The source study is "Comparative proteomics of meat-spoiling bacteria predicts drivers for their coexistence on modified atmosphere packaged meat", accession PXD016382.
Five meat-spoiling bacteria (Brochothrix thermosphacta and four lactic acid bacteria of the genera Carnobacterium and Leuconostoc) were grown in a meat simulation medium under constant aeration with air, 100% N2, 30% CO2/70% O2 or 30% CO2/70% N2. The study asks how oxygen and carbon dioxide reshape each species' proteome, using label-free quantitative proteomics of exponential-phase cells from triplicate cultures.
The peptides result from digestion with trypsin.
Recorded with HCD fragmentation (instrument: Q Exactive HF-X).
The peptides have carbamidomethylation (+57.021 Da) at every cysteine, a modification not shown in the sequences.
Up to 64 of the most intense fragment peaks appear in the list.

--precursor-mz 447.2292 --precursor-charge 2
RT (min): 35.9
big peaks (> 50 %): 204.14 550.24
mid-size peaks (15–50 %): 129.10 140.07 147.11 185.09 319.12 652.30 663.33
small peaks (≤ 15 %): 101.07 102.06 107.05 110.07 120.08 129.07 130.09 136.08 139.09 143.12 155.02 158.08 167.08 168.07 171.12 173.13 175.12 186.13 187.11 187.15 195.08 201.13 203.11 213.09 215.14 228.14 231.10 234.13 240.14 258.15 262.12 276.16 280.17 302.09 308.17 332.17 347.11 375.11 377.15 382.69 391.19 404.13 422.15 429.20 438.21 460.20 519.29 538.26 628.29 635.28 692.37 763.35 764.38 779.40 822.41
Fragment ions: {"y_1 +K": 147.11, "y_2 +E": 276.16, "y_3 +D": 391.19, "y_4 +F": 538.26, "y_5 +N": 652.30, "y_7 +GI": 822.41, "b_2 +AG": 129.07, "y_1-H2O": 129.10, "y_1-NH3": 130.09, "y_2-H2O": 258.15, "y_5-NH3": 635.28, "a_2": 101.07, "imm(E)": 102.06, "imm(F)": 120.08}
Assignment: AGINFDEK [99%]
Modifications: none
Calculated mass: 892.4290 Da
Error: +16.5 ppm
Matched intensity: 23%
Bond coverage: 7 of 7
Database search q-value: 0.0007
Protein's organism: Carnobacterium divergens
Measured neutral mass: 892.444 Da